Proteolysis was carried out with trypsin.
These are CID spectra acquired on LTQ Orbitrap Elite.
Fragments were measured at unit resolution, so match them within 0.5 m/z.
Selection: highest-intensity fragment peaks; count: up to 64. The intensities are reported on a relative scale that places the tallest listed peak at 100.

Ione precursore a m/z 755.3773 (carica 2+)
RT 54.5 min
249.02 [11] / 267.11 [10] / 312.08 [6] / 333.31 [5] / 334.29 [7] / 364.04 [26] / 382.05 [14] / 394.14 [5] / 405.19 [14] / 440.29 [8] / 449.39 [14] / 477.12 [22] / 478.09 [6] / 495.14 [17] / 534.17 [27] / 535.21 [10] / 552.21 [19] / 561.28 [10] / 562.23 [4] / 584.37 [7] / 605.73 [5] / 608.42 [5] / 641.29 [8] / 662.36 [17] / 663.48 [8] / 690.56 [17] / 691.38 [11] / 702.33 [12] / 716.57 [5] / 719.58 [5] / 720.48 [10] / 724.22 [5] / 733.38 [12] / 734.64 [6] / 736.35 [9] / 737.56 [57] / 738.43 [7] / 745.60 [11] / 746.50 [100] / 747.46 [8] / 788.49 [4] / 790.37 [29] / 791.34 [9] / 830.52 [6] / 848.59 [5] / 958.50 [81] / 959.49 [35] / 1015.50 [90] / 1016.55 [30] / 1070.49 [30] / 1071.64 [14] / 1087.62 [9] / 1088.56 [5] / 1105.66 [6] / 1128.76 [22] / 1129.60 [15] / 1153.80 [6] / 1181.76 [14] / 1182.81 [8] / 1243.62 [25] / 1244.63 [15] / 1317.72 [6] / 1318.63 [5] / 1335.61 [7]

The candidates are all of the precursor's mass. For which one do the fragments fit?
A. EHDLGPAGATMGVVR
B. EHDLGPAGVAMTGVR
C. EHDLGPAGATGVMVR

C (EHDLGPAGATGVMVR). Tally of matched b and y ions: 16 for A, 13 for B and 18 for C.

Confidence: firm, 99%
Identified fragments: 405.19 y3; 561.28 y5; 662.36 y6; 733.38 y7; 790.37 y8; 958.50 y10; 1015.50 y11; 1243.62 y13; 267.11 b2; 382.05 b3; 495.14 b4; 552.21 b5; 1105.66 b12; 1335.61 b14; 249.02 b2-H2O; 364.04 b3-H2O; 477.12 b4-H2O; 534.17 b5-H2O; 702.33 b7-H2O; 1317.72 b14-H2O; 746.50 prec-H2O 2+; 478.09 b4-H2O iso1; 535.21 b5-H2O iso1; 562.23 y5 iso1; 663.48 y6 iso1; 791.34 y8 iso1; 959.49 y10 iso1; 1016.55 y11 iso1; 1244.63 y13 iso1; 1318.63 b14-H2O iso1